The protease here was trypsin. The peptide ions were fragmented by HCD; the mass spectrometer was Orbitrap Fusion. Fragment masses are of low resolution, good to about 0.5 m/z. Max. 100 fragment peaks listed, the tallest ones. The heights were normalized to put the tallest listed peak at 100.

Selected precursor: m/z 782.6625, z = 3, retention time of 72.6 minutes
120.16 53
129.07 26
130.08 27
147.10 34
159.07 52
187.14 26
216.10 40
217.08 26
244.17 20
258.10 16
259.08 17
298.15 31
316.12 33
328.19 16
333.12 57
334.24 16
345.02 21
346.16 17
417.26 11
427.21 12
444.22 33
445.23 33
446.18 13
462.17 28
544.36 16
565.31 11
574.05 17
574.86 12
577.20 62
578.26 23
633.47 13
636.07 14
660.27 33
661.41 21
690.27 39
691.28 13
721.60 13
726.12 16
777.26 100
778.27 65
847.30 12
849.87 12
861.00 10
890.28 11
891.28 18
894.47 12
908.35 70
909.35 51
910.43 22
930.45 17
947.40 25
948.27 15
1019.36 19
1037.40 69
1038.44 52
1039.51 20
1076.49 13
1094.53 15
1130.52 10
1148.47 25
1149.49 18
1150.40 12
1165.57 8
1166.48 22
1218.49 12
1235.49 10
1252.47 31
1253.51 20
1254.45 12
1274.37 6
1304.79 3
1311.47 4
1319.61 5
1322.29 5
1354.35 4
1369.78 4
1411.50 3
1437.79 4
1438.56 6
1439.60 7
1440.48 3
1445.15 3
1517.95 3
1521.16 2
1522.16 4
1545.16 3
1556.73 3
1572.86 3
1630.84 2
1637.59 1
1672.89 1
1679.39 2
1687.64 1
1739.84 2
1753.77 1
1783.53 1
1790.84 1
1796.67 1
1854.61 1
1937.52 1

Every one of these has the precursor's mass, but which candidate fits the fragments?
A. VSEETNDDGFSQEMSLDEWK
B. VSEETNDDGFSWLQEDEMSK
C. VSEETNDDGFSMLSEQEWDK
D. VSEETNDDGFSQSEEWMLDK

Option A, VSEETNDDGFSQEMSLDEWK.

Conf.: secure, 99%
Explained peaks: y6 = 777.26 | y7 = 908.35 | y8 = 1037.40 | y6 13C = 778.27 | y4 = 577.20 | y2 = 333.12 | Imm-F = 120.16 | Imm-W = 159.07 | y8 13C = 1038.44 | y7 13C = 909.35 | y5 = 690.27 | y1 = 147.10 | b3 = 316.12 | b6 = 660.27 | b4 = 445.23 | b3-H2O = 298.15 | y10 = 1252.47 | y3 = 462.17 | y1-NH3 = 130.08 | y1-H2O = 129.07 | b2 = 187.14 | b9 = 947.40 | y9-NH3 = 1148.47 | y4 13C = 578.26 | y10 13C = 1253.51 | y8-H2O = 1019.36 | y9-NH3 13C = 1149.49 | y7-NH3 = 891.28 | b9 13C = 948.27 | y5 13C = 691.28 | b4 13C = 446.18 | b4-H2O = 427.21 | b8 = 890.28 | y10-NH3 = 1235.49 | y9 = 1165.57 | y12-NH3 = 1439.60 | y12-NH3 13C = 1440.48